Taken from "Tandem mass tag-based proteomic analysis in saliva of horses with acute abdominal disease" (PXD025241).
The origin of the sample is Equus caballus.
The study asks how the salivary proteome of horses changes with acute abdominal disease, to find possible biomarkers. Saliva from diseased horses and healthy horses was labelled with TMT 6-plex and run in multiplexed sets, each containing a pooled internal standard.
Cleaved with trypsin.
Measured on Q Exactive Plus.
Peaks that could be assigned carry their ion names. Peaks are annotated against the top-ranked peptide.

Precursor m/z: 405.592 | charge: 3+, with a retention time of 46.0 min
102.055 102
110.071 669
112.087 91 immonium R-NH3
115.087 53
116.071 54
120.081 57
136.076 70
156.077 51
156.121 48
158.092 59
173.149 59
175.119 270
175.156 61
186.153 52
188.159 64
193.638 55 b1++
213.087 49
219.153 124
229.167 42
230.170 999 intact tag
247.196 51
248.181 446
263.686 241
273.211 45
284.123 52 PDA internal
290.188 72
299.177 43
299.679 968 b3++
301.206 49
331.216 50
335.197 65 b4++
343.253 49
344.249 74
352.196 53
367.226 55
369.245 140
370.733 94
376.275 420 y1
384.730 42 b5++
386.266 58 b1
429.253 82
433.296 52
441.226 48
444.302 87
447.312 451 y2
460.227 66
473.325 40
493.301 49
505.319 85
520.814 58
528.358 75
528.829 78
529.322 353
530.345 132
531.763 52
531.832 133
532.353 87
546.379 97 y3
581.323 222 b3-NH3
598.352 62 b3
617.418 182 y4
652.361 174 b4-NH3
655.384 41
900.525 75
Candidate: [TMT6plex]-RPDAVAK[TMT6plex]
Certainty: 98%
Molecular formula: C48[13C]8H97N13[15N]2O14 | Calculated monoisotopic mass: 1213.7549 Da | Backbone bonds with an ion: 5 of 6 | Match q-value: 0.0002 | Protein: Ig mu chain C region (IGHM, A0A3Q2H908) | Location: 447-453 | Order taken from the database: P2-D3